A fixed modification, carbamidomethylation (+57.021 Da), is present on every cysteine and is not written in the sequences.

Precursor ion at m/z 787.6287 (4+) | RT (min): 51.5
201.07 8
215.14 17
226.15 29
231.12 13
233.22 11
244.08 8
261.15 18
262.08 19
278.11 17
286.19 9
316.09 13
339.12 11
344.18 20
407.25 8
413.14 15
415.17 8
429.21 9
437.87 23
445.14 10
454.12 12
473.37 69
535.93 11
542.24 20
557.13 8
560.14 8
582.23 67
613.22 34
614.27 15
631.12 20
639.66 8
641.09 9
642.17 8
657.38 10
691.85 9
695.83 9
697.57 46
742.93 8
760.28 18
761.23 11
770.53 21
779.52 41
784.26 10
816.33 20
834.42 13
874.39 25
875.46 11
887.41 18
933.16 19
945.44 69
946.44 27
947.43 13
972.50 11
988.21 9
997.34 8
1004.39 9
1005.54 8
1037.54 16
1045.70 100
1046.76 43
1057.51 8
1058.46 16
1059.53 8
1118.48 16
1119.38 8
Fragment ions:
278.11,y2
407.25,y3
784.26,y6
947.43,y7
1004.39,y8
1118.48,y9
933.16,y15++
997.34,y16++
1045.70,y17++
697.57,y17+++
429.21,b3
215.14,b3++
542.24,b4
613.22,b5
760.28,b6
874.39,b7
437.87,b7++
945.44,b8
473.37,b8++
1058.46,b9
614.27,b5 M+1
761.23,b6 M+1
875.46,b7 M+1
946.44,b8 M+1
1059.53,b9 M+1
1119.38,y9 M+1
Best hit: HYQIAFNAIPQIDKFQDNGYTFEEMK 99%
Molecular formula: C144H207N35O43S; Monoisotopic mass: 3146.4808 Da; Error: +1.6 ppm; Intensity explained: 52%; Cleavages seen: 15 of 25; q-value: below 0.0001; Protein match: Aspartate-semialdehyde dehydrogenase (asd, Q04797); Precursor neutral mass: 3146.486 Da

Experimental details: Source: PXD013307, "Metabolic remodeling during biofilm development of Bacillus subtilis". Sample source (organism): Bacillus subtilis subsp. subtilis NCIB 3610 = ATCC 6051 = DSM 10. The protease here was trypsin. Frag. method: HCD. Low-resolution MS/MS; allow 0.5 m/z on fragment masses.